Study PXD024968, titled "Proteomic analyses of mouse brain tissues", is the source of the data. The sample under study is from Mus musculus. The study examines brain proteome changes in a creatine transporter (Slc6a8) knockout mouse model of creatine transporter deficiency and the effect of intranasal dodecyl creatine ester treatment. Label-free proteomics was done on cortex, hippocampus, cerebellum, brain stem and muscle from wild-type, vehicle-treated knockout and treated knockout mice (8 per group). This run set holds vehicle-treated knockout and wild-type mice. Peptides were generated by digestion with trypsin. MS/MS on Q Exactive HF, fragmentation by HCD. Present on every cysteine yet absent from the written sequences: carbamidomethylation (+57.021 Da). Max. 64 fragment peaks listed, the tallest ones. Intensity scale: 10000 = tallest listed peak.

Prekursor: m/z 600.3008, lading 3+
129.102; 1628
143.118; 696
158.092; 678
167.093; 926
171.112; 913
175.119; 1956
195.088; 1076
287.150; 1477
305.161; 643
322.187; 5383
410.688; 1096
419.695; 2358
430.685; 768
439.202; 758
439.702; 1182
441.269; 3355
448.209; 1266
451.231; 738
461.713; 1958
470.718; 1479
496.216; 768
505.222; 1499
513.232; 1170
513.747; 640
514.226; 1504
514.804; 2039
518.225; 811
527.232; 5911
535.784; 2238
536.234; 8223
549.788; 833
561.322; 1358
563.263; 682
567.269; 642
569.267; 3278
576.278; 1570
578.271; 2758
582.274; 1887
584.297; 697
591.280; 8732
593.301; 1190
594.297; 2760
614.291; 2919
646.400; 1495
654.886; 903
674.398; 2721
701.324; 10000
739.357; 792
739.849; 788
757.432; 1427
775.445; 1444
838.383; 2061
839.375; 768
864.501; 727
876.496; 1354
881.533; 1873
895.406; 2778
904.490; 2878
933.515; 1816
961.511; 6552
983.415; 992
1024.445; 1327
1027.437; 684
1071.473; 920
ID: FRVTGLTEGHSYEFR, probability 99%
Precursor error: +0.4 ppm | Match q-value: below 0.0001 | Observed mass: 1797.881 Da
Identified fragments:
143.118,int GL-CO
158.092,y1-NH3
167.093,int GH-CO
171.112,int GL
175.119,y1
195.088,int GH
287.150,b2-NH3
305.161,y2-NH3
322.187,y2
410.688,y6-H2O(2+)
419.695,y6(2+)
439.202,y7-H2O(2+)
448.209,y7(2+)
451.231,y3
549.788,b10(2+)
584.297,b11-H2O(2+)
593.301,b11(2+)
594.297,precursor-H2O(3+)
614.291,y4
646.400,a6
674.398,b6
701.324,y5
739.357,b13(2+)
739.849,y13-NH3(2+)
757.432,b7-H2O
775.445,b7
838.383,y6
876.496,a8
895.406,y7
904.490,b8
933.515,a9
961.511,b9
1024.445,y8